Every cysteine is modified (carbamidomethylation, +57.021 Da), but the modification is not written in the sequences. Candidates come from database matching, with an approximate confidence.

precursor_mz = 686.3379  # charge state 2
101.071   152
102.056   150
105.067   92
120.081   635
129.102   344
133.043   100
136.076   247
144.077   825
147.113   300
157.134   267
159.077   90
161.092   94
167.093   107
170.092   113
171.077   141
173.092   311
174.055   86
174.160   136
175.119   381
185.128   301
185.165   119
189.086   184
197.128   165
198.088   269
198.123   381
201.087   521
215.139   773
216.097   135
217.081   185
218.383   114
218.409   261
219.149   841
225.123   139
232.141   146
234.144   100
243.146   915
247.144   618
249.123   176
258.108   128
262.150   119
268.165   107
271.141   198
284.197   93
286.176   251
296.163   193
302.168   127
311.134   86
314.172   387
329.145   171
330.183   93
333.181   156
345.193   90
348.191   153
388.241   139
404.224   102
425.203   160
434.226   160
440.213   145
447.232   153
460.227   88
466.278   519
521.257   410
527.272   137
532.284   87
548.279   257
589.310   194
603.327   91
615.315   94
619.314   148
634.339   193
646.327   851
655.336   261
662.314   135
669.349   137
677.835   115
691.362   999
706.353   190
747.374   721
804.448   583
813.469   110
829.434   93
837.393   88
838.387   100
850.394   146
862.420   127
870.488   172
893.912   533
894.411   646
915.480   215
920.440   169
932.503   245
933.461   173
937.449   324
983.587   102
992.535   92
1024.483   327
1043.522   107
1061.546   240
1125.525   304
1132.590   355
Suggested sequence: VFTSW(+3.99)TGGGAAASR
Reliability: 90%
Elemental formula: C59H90N18O20
Bond coverage: 10 of 13
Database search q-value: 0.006
Source protein: Protease 1 (P15636)
Species: Achromobacter lyticus
Observed mass: 1370.661 Da
Residues whose order the peaks leave open: V1-F2, G9-A10
Peak annotations: 175.119 y1, 262.150 y2, 404.224 y4, 532.284 y6, 589.310 y7, 646.327 y8, 747.374 y9, 937.449 y10, 1024.483 y11, 1125.525 y12, 247.144 b2, 348.191 b3, 460.227 y10-H2O++, 330.183 b3-H2O, 219.149 a2, 198.088 internal-TGG-H2O, 216.097 internal-TGG, 271.141 internal-GAAA, 120.081 imm(F)

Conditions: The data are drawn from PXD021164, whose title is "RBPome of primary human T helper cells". The biological source of the sample is Homo sapiens. Recorded for this sample: material: induced regulatory CD4+ T cells; treatment: UV crosslinking; extract: oligo-dT RNA interactome capture eluate, RNase treated. The sample was digested using trypsin. Acquired on Q Exactive HF with HCD.